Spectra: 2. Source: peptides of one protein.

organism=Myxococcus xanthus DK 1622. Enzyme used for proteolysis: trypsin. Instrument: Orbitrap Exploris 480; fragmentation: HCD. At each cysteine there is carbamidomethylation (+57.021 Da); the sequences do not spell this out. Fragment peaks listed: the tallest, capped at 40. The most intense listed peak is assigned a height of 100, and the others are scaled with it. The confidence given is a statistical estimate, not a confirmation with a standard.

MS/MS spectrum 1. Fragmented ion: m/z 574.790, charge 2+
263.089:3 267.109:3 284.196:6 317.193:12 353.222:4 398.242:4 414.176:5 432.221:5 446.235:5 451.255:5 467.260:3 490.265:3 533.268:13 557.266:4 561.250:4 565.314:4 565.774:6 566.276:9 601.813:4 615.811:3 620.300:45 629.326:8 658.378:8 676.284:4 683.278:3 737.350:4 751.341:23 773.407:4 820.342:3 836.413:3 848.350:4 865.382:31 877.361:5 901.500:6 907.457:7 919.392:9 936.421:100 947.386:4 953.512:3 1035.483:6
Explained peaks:
- 317.193: y3 +AAR
- 432.221: y4 +D
- 533.268: y5 +T
- 620.300: y6 +S
- 751.341: y7 +M
- 865.382: y8 +N
- 936.421: y9 +A
- 1035.483: y10 +V
- 284.196: b3 +LVA
- 398.242: b4 +N
- 848.350: y8-NH3
- 919.392: y9-NH3
- 566.276: p-NH3^2
Rank 1: LVANMSTDAAR [99%]
Looks chimeric with: FVKDPSEVVK, charge 2, m/z 574.32; its peaks: b4 490.265, y6 658.378, y7 773.407, y8 901.500

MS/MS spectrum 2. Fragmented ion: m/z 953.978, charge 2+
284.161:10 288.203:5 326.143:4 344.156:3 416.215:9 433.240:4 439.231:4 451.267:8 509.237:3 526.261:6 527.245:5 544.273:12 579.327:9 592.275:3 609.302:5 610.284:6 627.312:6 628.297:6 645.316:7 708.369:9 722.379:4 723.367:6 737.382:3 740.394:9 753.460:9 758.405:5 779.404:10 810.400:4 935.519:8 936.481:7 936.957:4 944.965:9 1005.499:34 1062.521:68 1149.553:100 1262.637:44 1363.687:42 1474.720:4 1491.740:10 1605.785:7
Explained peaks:
- 288.203: y2 +LR
- 451.267: y3 +Y
- 579.327: y4 +Q
- 708.369: y5 +E
- 779.404: y6 +A
- 1005.499: y8 +PE
- 1062.521: y9 +G
- 1149.553: y10 +S
- 1262.637: y11 +L
- 1363.687: y12 +T
- 1491.740: y13 +Q
- 1605.785: y14 +N
- 416.215: b4
- 544.273: b5 +Q
- 645.316: b6 +T
- 758.405: b7 +L
- 1474.720: y13-NH3
- 284.161: b3-H2O
- 526.261: b5-H2O
- 527.245: b5-NH3
- 627.312: b6-H2O
- 628.297: b6-NH3
- 740.394: b7-H2O
- 944.965: p-H2O^2
- 344.156: internal NQT
Rank 1: TSLNQTLSGPEAEQYLR [99%]

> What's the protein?
Lipoprotein (MXAN_3698, Q1D638).

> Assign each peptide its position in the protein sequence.
TSLNQTLSGPEAEQYLR (33-49), LVANMSTDAAR (188-198).

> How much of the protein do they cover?
The coverage comes to 28 of 248 residues, or 11%.